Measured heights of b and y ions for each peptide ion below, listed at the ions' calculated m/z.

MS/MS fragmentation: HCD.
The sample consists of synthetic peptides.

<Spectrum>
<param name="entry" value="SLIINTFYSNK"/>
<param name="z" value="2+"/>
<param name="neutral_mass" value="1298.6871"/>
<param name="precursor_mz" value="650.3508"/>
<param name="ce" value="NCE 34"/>
<mz>201.123 873.410 986.494 314.207 511.251 348.188 759.367 1099.578 658.320 261.156 147.113 427.292</mz>
<intensity>999 794 692 398 372 359 286 286 178 137 63 25</intensity>
<annotation>"b2" "y7" "y8" "b3" "y4" "y3" "y6" "y9" "y5" "y2" "y1" "b4"</annotation>
</Spectrum>

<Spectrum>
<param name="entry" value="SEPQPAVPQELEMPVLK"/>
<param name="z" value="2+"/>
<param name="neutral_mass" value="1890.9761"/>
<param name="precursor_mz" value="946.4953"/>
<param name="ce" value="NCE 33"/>
<mz>1183.639 1450.797 456.318 592.323 260.197 1282.708 587.359 725.902 147.113 217.082 1086.586 1176.589 709.352 442.193 958.528 829.485 716.401 1353.745 314.135 610.283 838.458</mz>
<intensity>999 620 234 124 91 90 87 81 80 67 62 56 55 43 41 37 37 33 28 26 19</intensity>
<annotation>"y10" "y13" "y4" "y10^2" "y2" "y11" "y5" "y13^2" "y1" "b2" "y9" "b11" "b7" "b4" "y8" "y7" "y6" "y12" "b3" "b6" "y15^2"</annotation>
</Spectrum>

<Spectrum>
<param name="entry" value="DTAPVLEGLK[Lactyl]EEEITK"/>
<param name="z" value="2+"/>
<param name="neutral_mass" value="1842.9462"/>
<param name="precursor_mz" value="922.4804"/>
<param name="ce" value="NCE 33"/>
<mz>1118.594 948.488 1360.721 147.113 748.372 1247.637 248.160 385.172 619.330 217.082 490.287 484.240</mz>
<intensity>999 679 679 613 539 517 401 348 300 283 271 122</intensity>
<annotation>"y9" "y7" "y11" "y1" "y6" "y10" "y2" "b4" "y5" "b2" "y4" "b5"</annotation>
</Spectrum>

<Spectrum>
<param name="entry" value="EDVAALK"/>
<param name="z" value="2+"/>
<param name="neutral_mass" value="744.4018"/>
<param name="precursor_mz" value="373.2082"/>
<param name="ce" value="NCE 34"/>
<mz>147.113 344.145 415.182 245.077 260.197</mz>
<intensity>999 462 164 145 105</intensity>
<annotation>"y1" "b3" "b4" "b2" "y2"</annotation>
</Spectrum>

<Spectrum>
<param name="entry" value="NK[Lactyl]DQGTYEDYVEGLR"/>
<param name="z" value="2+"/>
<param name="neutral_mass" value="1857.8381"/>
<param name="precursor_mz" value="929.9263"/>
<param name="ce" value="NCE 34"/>
<mz>315.166 1301.601 1544.686 736.399 1143.532 345.224 980.468 851.426 430.193 474.267 1244.579 1429.659 175.119 573.336 558.252 288.203 615.273 716.321 879.384 1123.454 651.304</mz>
<intensity>999 807 635 623 575 489 430 356 348 337 316 316 252 193 59 40 38 18 13 8 6</intensity>
<annotation>"b2" "y11" "y13" "y6" "y9" "y3" "y8" "y7" "b3" "y4" "y10" "y12" "y1" "y5" "b4" "y2" "b5" "b6" "b7" "b9" "y11^2"</annotation>
</Spectrum>

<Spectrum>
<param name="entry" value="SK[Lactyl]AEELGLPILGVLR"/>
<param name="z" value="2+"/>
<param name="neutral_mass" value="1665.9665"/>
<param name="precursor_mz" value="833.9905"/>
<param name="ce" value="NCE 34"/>
<mz>937.619 767.514 288.155 1379.826 1050.703 359.193 1308.789 1179.746 880.598 175.119 444.293 557.377 617.278 488.235 288.203 787.383 387.271 670.461 730.362 384.261</mz>
<intensity>999 974 508 501 418 380 300 299 160 141 112 83 80 62 61 35 31 24 17 16</intensity>
<annotation>"y9" "y7" "b2" "y13" "y10" "b3" "y12" "y11" "y8" "y1" "y4" "y5" "b5" "b4" "y2" "b7" "y3" "y6" "b6" "y7^2"</annotation>
</Spectrum>

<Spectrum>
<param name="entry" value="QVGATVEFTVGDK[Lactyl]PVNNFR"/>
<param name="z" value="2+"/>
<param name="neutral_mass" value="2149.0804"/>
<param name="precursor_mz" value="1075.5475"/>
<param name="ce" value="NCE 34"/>
<mz>1118.559 946.510 746.394 1465.743 1594.786 1318.675 1217.627 175.119 228.134 1693.854 285.156 1061.537 436.230 550.273 457.241 1794.902</mz>
<intensity>999 934 741 587 538 500 448 412 348 229 183 165 135 132 107 104</intensity>
<annotation>"y9" "y7" "y6" "y12" "y13" "y11" "y10" "y1" "b2" "y14" "b3" "y8" "y3" "y4" "b5" "y15"</annotation>
</Spectrum>

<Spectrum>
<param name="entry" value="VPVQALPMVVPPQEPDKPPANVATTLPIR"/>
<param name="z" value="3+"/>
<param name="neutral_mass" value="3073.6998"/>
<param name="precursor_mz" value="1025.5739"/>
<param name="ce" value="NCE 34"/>
<mz>1021.057 1249.726 197.128 495.293 1234.172 608.377 1589.901 1377.821 625.367 175.119 424.255 1152.674 935.538 1070.592 972.531 795.454 771.472 296.197 836.470 1034.607 385.256 1120.126 1944.055 689.414</mz>
<intensity>999 492 289 264 224 212 201 165 156 132 95 81 69 66 55 53 46 42 42 37 36 36 30 24</intensity>
<annotation>"y19^2" "y12" "b2" "b5" "y23^2" "b6" "y15" "y13" "y12^2" "y1" "b4" "y11" "b9" "y20^2" "y18^2" "y15^2" "y7" "b3" "b8" "b10" "y3" "y21^2" "y18" "y13^2"</annotation>
</Spectrum>

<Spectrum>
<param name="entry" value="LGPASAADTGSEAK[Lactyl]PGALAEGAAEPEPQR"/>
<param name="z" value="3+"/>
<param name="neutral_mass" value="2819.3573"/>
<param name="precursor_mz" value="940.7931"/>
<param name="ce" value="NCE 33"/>
<mz>626.326 954.464 1154.544 1492.739 1083.506 400.230 826.405 755.368 339.203 1328.633 1267.628 1128.517 897.442 1146.553 175.119 1057.480 746.873 683.336 568.309 1395.686 426.235 784.384 1338.665 928.437 841.405 664.820 268.166 497.272 529.273 1553.744 777.376 741.857 313.666</mz>
<intensity>999 685 562 518 461 440 360 258 232 224 200 191 165 153 148 97 90 88 71 68 58 54 40 39 36 32 27 25 25 23 20 10 9</intensity>
<annotation>"y5" "y9" "y11" "y15" "y10" "y3" "y7" "y6" "b4" "b14" "y12" "b13" "y8" "b25^2" "y1" "b12" "y15^2" "b8" "b7" "y14" "b5" "b9" "y13" "b11" "b10" "b14^2" "b3" "b6" "y4" "b17" "b17^2" "b16^2" "y5^2"</annotation>
</Spectrum>

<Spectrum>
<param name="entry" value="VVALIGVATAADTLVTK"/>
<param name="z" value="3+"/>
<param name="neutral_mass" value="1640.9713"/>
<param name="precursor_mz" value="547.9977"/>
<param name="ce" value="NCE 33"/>
<mz>747.425 818.462 199.144 919.509 676.388 553.371 270.181 248.160 990.547 561.361 383.265 347.229 1146.636 652.439 147.113 460.313 496.349 723.476 1089.615</mz>
<intensity>999 646 629 486 469 450 418 329 297 282 271 227 176 161 121 111 101 60 30</intensity>
<annotation>"y7" "y8" "b2" "y9" "y6" "b6" "b3" "y2" "y10" "y5" "b4" "y3" "y12" "b7" "y1" "y4" "b5" "b8" "y11"</annotation>
</Spectrum>

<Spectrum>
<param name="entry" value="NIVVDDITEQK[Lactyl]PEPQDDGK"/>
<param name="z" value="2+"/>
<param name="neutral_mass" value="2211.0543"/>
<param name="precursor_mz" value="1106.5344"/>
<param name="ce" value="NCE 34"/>
<mz>659.299 885.395 228.134 327.203 434.188 1085.511 656.325 319.161 1443.660 204.134 147.113 788.342 1671.771 426.271</mz>
<intensity>999 782 628 443 192 126 116 90 77 75 73 62 61 52</intensity>
<annotation>"y6" "y8" "b2" "b3" "y4" "y9" "b6" "y3" "y12" "y2" "y1" "y7" "y14" "b4"</annotation>
</Spectrum>

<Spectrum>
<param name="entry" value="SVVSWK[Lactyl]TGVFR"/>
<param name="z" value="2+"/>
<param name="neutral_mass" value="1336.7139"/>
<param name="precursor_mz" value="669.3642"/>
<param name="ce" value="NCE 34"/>
<mz>1052.552 187.108 779.441 579.325 1151.621 965.520 478.277 175.119 322.187 483.264 286.176 373.208 421.256 526.780 390.224</mz>
<intensity>999 704 487 484 431 398 191 159 111 110 108 40 26 23 15</intensity>
<annotation>"y8" "b2" "y6" "y5" "y9" "y7" "y4" "y1" "y2" "y7^2" "b3" "b4" "y3" "y8^2" "y6^2"</annotation>
</Spectrum>

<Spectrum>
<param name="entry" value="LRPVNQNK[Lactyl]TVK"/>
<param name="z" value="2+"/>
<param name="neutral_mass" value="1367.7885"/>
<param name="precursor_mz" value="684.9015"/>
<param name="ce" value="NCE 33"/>
<mz>1099.611 270.192 147.113 511.791 1123.622 1222.690 822.458 246.181 1022.574 347.229 562.315 550.309 708.415 903.489 466.314 580.357 547.345 661.388 789.446 628.359 1002.558 411.733 611.849 354.711 290.682</mz>
<intensity>999 861 696 668 633 581 461 458 395 324 309 280 229 218 208 148 120 95 59 59 54 36 26 20 18</intensity>
<annotation>"y9" "b2" "y1" "b8^2" "b9" "b10" "b7" "y2" "b8" "y3" "b9^2" "y9^2" "b6" "y7" "b4" "b5" "y4" "y5" "y6" "y10^2" "y8" "b7^2" "b10^2" "b6^2" "b5^2"</annotation>
</Spectrum>